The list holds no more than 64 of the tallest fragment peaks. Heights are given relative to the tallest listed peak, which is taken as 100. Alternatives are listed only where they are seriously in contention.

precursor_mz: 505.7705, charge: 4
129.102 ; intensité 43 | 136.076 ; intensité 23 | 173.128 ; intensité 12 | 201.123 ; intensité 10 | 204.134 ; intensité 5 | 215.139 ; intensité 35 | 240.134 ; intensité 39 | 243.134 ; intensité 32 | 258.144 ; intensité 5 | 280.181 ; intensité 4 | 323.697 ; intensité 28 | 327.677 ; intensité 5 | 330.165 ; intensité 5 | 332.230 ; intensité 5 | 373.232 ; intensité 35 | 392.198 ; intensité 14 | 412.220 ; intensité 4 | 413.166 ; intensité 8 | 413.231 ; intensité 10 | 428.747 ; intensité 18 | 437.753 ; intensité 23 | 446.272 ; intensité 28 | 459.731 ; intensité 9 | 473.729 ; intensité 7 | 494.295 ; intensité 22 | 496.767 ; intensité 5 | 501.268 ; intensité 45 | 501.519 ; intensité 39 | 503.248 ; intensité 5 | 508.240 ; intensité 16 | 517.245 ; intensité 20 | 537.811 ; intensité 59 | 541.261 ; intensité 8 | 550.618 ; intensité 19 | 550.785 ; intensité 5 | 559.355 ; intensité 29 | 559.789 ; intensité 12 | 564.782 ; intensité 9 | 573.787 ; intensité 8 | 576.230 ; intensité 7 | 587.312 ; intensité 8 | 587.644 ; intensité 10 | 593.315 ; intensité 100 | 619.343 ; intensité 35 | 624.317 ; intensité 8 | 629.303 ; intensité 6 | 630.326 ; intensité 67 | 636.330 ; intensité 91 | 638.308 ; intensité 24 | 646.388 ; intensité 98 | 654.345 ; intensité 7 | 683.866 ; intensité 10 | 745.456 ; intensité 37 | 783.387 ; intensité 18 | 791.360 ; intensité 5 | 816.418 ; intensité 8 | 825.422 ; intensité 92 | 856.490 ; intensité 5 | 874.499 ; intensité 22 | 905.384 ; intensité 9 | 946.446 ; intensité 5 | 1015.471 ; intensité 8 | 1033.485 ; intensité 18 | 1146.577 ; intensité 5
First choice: LEKPGEEYSIEVSLNKGK - confident, 99%
Modifications: none | Elemental formula: C89H146N22O31 | Precursor error: +0.2 ppm | Share of listed intensity explained: 89% | Measured neutral mass: 2019.053 Da
Assignments:
129.102 ; intensité 43 = y1-H2O+ | 136.076 ; intensité 23 = imm Y | 173.128 ; intensité 12 = int SI-CO | 201.123 ; intensité 10 = int SI | 204.134 ; intensité 5 = y2+ | 215.139 ; intensité 35 = a2+ | 240.134 ; intensité 39 = int EK-H2O | 243.134 ; intensité 32 = b2+ | 258.144 ; intensité 5 = int EK | 280.181 ; intensité 4 = y5++ | 323.697 ; intensité 28 = y6++ | 327.677 ; intensité 5 = b6++ | 330.165 ; intensité 5 = int SIE | 332.230 ; intensité 5 = y3+ | 373.232 ; intensité 35 = y7++ | 392.198 ; intensité 14 = b7++ | 412.220 ; intensité 4 = int EKPG | 413.166 ; intensité 8 = int PGEE | 413.231 ; intensité 10 = y11+++ | 428.747 ; intensité 18 = y8-H2O++ | 437.753 ; intensité 23 = y8++ | 446.272 ; intensité 28 = y4+ | 459.731 ; intensité 9 = ? | 473.729 ; intensité 7 = b8++ | 494.295 ; intensité 22 = y9++ | 496.767 ; intensité 5 = ? | 501.268 ; intensité 45 = precursor-H2O++++ | 501.519 ; intensité 39 = precursor-NH3++++ | 503.248 ; intensité 5 = ? | 508.240 ; intensité 16 = b9-H2O++ | 517.245 ; intensité 20 = b9++ | 537.811 ; intensité 59 = y10++ | 541.261 ; intensité 8 = ? | 550.618 ; intensité 19 = y15+++ | 550.785 ; intensité 5 = ? | 559.355 ; intensité 29 = y5+ | 559.789 ; intensité 12 = ? | 564.782 ; intensité 9 = b10-H2O++ | 573.787 ; intensité 8 = b10++ | 576.230 ; intensité 7 = int PGEEY | 587.312 ; intensité 8 = ? | 587.644 ; intensité 10 = ? | 593.315 ; intensité 100 = y16+++ | 619.343 ; intensité 35 = y11++ | 624.317 ; intensité 8 = ? | 629.303 ; intensité 6 = b11-H2O++ | 630.326 ; intensité 67 = ? | 636.330 ; intensité 91 = y17+++ | 638.308 ; intensité 24 = b11++ | 646.388 ; intensité 98 = y6+ | 654.345 ; intensité 7 = b6+ | 683.866 ; intensité 10 = y12++ | 745.456 ; intensité 37 = y7+ | 783.387 ; intensité 18 = b7+ | 791.360 ; intensité 5 = ? | 816.418 ; intensité 8 = y15-H2O++ | 825.422 ; intensité 92 = y15++ | 856.490 ; intensité 5 = y8-H2O+ | 874.499 ; intensité 22 = y8+ | 905.384 ; intensité 9 = ? | 946.446 ; intensité 5 = b8+ | 1015.471 ; intensité 8 = b9-H2O+ | 1033.485 ; intensité 18 = b9+ | 1146.577 ; intensité 5 = b10+

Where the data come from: The sample: run type: standard. Frag. method: HCD. These are synthetic peptides, not a digest.